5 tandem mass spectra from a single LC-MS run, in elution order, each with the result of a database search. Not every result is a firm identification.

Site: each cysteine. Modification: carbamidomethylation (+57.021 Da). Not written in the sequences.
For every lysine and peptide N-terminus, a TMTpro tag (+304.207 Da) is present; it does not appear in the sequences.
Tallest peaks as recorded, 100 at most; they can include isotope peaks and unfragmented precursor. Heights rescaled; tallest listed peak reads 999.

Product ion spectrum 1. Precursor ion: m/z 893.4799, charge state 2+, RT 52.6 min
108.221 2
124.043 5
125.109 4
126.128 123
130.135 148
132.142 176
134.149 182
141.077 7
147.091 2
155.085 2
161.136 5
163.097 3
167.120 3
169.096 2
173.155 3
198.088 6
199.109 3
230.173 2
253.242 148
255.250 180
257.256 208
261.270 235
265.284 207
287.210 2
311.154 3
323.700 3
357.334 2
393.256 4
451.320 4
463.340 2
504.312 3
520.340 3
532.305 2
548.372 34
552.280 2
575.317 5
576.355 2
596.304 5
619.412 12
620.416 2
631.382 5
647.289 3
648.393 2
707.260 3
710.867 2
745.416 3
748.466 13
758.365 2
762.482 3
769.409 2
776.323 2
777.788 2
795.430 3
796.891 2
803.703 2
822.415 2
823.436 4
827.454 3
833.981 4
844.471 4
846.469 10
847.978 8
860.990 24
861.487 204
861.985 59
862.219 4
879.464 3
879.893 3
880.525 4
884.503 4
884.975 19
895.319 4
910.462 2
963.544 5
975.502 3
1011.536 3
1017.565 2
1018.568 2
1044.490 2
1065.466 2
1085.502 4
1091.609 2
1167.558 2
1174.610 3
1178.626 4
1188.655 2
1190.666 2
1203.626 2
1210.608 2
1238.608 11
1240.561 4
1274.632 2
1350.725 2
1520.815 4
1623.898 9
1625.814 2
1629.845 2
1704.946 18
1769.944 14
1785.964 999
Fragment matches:
451.320 → y1
548.372 → y2
619.412 → y3
748.466 → y4
963.544 → y6
1091.609 → y7
1190.666 → y8
596.304 → b3
823.436 → b5
910.462 → b6
1167.558 → b8
1238.608 → b9
532.305 → b3-CH4SO
846.469 → b6-CH4SO
1174.610 → b9-CH4SO
795.430 → a5
1210.608 → a9
861.487 → precursor-CH4SO²⁺
884.975 → precursor-NH3²⁺
1785.964 → precursor
126.128 → reporter
130.135 → reporter
132.142 → reporter
134.149 → reporter
620.416 → y3 iso1
861.985 → precursor-CH4SO²⁺ iso1
Proposed sequence: SGM(ox)VQSQEAPK (prob. 65%)

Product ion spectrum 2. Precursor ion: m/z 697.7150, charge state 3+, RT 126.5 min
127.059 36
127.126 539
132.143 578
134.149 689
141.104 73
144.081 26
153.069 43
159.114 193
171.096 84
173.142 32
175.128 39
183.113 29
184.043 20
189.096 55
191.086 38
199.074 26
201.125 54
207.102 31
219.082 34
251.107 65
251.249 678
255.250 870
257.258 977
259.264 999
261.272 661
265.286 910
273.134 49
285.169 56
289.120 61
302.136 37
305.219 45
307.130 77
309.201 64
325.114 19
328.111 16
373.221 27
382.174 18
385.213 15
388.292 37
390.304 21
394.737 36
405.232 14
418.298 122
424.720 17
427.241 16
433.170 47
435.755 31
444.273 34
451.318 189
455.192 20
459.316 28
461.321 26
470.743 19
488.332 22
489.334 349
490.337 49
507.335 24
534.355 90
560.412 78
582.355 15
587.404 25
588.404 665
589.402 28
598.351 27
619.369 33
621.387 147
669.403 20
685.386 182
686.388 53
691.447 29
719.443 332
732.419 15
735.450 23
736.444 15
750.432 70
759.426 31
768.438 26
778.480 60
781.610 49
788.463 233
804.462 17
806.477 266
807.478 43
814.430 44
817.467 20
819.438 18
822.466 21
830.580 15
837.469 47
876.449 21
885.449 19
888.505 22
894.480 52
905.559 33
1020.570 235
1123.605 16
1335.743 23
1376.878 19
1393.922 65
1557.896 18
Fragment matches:
451.318 → y1
598.351 → y2
685.386 → y3
814.430 → y4
418.298 → b1
489.334 → b2
588.404 → b3
719.443 → b4
806.477 → b5
1020.570 → b7
534.355 → y2-CH4SO
621.387 → y3-CH4SO
750.432 → y4-CH4SO
894.480 → y6-CH4SO
470.743 → y6-H2O²⁺
788.463 → b5-H2O
390.304 → a1
560.412 → a3
691.447 → a4
778.480 → a5
302.136 → internal SVD
127.126 → reporter
132.143 → reporter
134.149 → reporter
490.337 → b2 iso1
589.402 → b3 iso1
686.388 → y3 iso1
807.478 → b5 iso1
Proposed sequence: LAVMSVDLGSESM(ox)K (prob. 99%)
Cleavages seen: 10 of 13

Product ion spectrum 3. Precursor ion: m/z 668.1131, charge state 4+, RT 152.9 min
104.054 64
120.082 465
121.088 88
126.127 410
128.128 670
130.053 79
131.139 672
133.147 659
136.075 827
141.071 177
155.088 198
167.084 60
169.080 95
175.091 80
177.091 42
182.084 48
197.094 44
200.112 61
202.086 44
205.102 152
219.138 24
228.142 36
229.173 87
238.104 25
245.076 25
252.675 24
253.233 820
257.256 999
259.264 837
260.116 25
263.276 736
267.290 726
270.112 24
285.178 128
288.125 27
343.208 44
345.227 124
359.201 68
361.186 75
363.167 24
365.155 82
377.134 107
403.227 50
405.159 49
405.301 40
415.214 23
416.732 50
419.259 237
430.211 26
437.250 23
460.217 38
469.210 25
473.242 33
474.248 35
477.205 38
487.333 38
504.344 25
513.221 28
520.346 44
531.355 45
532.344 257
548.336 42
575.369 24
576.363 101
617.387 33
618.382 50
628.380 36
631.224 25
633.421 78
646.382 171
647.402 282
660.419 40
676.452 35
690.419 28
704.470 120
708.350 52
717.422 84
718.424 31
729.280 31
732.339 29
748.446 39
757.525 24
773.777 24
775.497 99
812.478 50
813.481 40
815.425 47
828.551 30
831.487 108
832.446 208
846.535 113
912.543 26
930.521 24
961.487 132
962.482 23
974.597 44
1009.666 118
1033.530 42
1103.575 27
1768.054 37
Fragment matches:
520.346 → y2
633.421 → y3
704.470 → y4
775.497 → y5
846.535 → y6
974.597 → y7
419.259 → b1
532.344 → b2
646.382 → b3
717.422 → b4
832.446 → b5
961.487 → b6
1103.575 → b8
628.380 → b3-H2O
815.425 → b5-NH3
504.344 → a2
618.382 → a3
363.167 → internal YQA
104.054 → imm. M
136.075 → imm. Y
126.127 → reporter
128.128 → reporter
131.139 → reporter
133.147 → reporter
718.424 → b4 iso1
962.482 → b6 iso1
Proposed sequence: NINADEAAAMGAVYQAAALS(-h2o)K (prob. 90%)
Cleavages seen: 13 of 20

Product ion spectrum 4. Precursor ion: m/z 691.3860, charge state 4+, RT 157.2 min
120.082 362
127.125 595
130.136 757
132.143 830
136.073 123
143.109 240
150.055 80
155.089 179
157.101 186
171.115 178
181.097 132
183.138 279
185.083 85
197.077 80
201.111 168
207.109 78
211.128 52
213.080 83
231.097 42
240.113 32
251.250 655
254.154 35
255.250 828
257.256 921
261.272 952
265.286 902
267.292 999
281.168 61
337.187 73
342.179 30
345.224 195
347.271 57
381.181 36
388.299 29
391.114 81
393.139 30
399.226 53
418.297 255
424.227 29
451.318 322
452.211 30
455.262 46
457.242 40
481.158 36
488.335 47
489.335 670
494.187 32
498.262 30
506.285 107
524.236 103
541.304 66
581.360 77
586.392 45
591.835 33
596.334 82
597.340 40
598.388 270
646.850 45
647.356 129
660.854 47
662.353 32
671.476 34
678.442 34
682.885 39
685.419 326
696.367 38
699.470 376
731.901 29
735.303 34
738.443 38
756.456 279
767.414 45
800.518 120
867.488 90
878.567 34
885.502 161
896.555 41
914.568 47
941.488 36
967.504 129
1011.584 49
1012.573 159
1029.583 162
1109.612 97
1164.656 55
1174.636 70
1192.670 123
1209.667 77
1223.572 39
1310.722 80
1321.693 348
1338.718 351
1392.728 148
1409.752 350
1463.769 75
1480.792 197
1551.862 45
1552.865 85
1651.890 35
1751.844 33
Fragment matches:
451.318 → y1
598.388 → y2
685.419 → y3
756.456 → y4
885.502 → y5
418.297 → b1
489.335 → b2
586.392 → b3
699.470 → b4
800.518 → b5
914.568 → b6
1029.583 → b7
1209.667 → b9
1338.718 → b10
1409.752 → b11
1480.792 → b12
581.360 → y2-NH3
738.443 → y4-H2O
896.555 → b6-H2O
1011.584 → b7-H2O
1012.573 → b7-NH3
1109.612 → b8-NH3
1321.693 → b10-NH3
1392.728 → b11-NH3
1463.769 → b12-NH3
671.476 → a4
1310.722 → a10
452.211 → internal PT(-h2o)EAA
120.082 → imm. F
127.125 → reporter
130.136 → reporter
132.143 → reporter
Proposed sequence: LAPITNDPT(-h2o)EAAAVGAVEASFK (prob. 65%) / LAPITNDPTE(-h2o)AAAVGAVEASFK (prob. 15%) / LAPITND(-h2o)PTEAAAVGAVEASFK (prob. 5%)

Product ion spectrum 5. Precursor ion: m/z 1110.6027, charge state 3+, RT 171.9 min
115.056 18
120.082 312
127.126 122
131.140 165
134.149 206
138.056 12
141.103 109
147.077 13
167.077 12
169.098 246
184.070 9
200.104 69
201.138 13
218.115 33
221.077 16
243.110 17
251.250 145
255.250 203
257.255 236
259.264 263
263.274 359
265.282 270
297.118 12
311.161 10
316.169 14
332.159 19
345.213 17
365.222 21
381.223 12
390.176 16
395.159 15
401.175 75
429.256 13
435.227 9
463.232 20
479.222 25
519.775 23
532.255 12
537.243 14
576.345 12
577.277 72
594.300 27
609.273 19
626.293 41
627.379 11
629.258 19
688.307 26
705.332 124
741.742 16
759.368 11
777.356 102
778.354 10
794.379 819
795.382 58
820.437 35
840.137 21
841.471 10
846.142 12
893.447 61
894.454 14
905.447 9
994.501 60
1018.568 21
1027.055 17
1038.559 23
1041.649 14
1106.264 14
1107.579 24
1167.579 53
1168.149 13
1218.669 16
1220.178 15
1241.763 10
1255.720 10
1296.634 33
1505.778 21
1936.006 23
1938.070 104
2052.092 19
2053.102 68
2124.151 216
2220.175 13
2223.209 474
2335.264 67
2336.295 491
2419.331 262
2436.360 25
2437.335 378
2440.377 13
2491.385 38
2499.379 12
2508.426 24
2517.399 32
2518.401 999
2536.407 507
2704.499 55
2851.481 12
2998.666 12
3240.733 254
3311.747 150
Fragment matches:
218.115 → y2
332.159 → y3
479.222 → y4
626.293 → y5
794.379 → y7
893.447 → y8
994.501 → y9
1107.579 → y10
820.437 → b5
1167.579 → b8
1505.778 → b11
1938.070 → b12
2053.102 → b13
1027.055 → b13²⁺
2124.151 → b14
2223.209 → b15
2336.295 → b16
2437.335 → b17
2536.407 → b18
2704.499 → b20
2998.666 → b22
3240.733 → b24
200.104 → y2-H2O
609.273 → y5-NH3
777.356 → y7-NH3
2419.331 → b17-H2O
2518.401 → b18-H2O
2508.426 → a18
141.103 → internal PA-CO
169.098 → internal PA
243.110 → internal NQ
390.176 → internal FNQ
463.232 → internal PAFF
537.243 → internal FFNQ
577.277 → internal PAFFN
705.332 → internal PAFFNQ
120.082 → imm. F
127.126 → reporter
131.140 → reporter
134.149 → reporter
778.354 → y7-NH3 iso1
795.382 → y7 iso1
894.454 → y8 iso1
Proposed sequence: SLAEDFAEQPIKDAVITVPAFFNQA (prob. 99%)
Cleavages seen: 15 of 24

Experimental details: The sample was sourced from Cricetulus griseus. Proteolysis was carried out with trypsin. What were the spectra measured on? timsTOF Pro.